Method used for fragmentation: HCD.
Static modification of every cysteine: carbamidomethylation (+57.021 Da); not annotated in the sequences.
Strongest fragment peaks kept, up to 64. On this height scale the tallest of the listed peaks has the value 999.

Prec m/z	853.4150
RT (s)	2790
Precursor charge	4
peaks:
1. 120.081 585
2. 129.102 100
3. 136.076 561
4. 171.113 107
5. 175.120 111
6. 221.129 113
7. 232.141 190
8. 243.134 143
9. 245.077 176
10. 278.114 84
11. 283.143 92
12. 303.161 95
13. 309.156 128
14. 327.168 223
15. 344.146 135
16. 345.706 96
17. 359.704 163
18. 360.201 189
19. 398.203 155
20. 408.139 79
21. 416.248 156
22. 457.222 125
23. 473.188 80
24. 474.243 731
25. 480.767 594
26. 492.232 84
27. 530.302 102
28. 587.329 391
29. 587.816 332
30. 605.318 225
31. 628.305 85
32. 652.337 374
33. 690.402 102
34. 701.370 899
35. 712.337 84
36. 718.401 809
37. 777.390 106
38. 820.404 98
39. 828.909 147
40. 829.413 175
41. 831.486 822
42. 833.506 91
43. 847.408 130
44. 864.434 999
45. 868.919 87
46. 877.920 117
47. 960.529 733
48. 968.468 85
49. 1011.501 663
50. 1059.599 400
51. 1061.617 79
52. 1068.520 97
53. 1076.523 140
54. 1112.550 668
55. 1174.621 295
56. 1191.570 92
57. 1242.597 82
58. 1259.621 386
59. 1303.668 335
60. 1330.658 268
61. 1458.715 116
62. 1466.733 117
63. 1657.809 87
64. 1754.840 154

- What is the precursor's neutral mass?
  Using (m/z − 1.00728) × 4, the mass is 3409.631 Da.

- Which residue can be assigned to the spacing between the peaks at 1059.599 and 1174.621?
  The gap equals 115.022 and corresponds to aspartate (D), which has a residue mass of 115.027.

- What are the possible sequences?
  [Gln->pyro-Glu]-QHSRLIIEVDEYSSNPTQAFTFYNINQGR
Est. probability: 99%

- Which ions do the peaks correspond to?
  immonium F 120.081, immonium Y 136.076, y1+ 175.120, y2+ 232.141, IE internal 243.134, DE internal 245.077, YN internal 278.114, b5++ 303.161, PTQ-H2O internal 309.156, PTQ internal 327.168, EVD internal 344.146, b6++ 359.704, y3+ 360.201, PTQA internal 398.203, DEY internal 408.139, b7++ 416.248, EVDE internal 473.188, y4+ 474.243, b8++ 480.767, b4+ 492.232, b9++ 530.302, y5+ 587.329, b10++ 587.816, b5+ 605.318, b11++ 652.337, a6+ 690.402, y6+ 701.370, b6+ 718.401, b13++ 777.390, y14-NH3++ 820.404, y14++ 828.909, y14++ M+1 829.413, b7+ 831.486, y7-NH3+ 847.408, y7+ 864.434, b15-H2O++ 868.919, b15++ 877.920, b8+ 960.529, b17-NH3++ 968.468, y8+ 1011.501, b9+ 1059.599, b19++ 1076.523, y9+ 1112.550, b10+ 1174.621, b21-H2O++ 1191.570, y10-NH3+ 1242.597, y10+ 1259.621, b11+ 1303.668, y11+ 1330.658, y12+ 1458.715, b12+ 1466.733, b15+ 1754.840

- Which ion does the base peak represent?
  At m/z 864.434: y7+, corresponding to the last 7 residues (YNINQGR), charge 1+.

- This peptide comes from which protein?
  Metallophosphoesterase domain-containing protein 1 (MPPED1, O15442), residues 39 to 67.

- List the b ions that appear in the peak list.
  b4, b5, b6, b7, b8, b9, b10, b11, b12, b13, b15 and b19.